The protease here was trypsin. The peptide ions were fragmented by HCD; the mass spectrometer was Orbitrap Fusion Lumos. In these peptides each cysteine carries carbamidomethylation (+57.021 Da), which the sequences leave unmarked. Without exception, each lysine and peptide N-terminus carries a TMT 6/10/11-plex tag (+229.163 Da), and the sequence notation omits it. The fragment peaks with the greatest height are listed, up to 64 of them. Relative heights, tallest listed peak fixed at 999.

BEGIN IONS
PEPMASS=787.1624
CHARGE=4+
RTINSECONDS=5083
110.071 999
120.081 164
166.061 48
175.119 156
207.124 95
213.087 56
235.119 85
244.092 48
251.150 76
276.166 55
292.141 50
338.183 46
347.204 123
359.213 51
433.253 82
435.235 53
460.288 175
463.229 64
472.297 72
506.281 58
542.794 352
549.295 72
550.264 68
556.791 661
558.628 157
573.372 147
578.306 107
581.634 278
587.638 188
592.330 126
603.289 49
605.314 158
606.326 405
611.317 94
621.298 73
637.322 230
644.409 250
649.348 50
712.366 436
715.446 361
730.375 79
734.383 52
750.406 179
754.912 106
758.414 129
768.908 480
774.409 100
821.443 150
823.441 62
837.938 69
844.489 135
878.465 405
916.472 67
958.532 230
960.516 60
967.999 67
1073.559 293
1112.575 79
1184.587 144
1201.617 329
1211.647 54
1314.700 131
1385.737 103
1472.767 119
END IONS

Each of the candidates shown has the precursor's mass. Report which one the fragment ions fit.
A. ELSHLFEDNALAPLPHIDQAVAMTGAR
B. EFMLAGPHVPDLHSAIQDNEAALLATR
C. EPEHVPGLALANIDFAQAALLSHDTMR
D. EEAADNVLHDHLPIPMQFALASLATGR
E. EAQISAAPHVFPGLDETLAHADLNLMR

EFMLAGPHVPDLHSAIQDNEAALLATR, labeled B. Ion matches (b and y): 10 for A, 31 for B, 3 for C, 3 for D and 3 for E.

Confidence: 99%
Matched peaks:
mz,ion
175.119,y1
276.166,y2
347.204,y3
460.288,y4
573.372,y5
644.409,y6
715.446,y7
844.489,y8
958.532,y9
1073.559,y10
1201.617,y11
1314.700,y12
1385.737,y13
1472.767,y14
967.999,y18 2+
359.213,b1
506.281,b2
637.322,b3
750.406,b4
821.443,b5
878.465,b6
1112.575,b8
556.791,b8 2+
1211.647,b9
606.326,b9 2+
712.366,b11 2+
768.908,b12 2+
558.628,b13 3+
587.638,b14 3+
916.472,b15 2+
611.317,b15 3+
1184.587,y11-NH3
207.124,int. PH-CO
213.087,int. PD
235.119,int. PH
244.092,int. QD
251.150,int. LH
292.141,int. GPH
338.183,int. LHS
463.229,int. PDLH
550.264,int. PDLHS
621.298,int. PDLHSA
110.071,imm H
120.081,imm F